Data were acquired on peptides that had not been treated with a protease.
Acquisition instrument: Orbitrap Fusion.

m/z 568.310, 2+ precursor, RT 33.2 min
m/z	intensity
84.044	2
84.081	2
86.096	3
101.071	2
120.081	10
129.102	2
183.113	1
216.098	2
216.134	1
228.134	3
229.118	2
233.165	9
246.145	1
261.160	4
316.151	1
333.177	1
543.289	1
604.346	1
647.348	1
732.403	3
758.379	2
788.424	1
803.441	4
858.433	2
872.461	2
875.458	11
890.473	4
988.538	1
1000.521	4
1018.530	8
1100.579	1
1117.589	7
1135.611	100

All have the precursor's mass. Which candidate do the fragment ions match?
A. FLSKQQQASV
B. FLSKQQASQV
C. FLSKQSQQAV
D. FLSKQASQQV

Option B, FLSKQQASQV.

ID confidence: confident
Ions assigned: [(84.044, "Q-NH3 immonium"), (84.081, "K-NH3 immonium"), (86.096, "L/I immonium"), (101.071, "Q immonium"), (120.081, "F immonium"), (228.134, "y2-H2O"), (229.118, "y2-NH3"), (233.165, "a2"), (246.145, "y2"), (261.160, "b2"), (316.151, "y3-NH3"), (333.177, "y3"), (604.346, "b5"), (732.403, "b6"), (788.424, "y7"), (803.441, "b7"), (858.433, "y8-NH3"), (872.461, "b8-H2O"), (875.458, "y8"), (890.473, "b8"), (988.538, "y9"), (1000.521, "b9-H2O"), (1018.530, "b9"), (1135.611, "precursor")]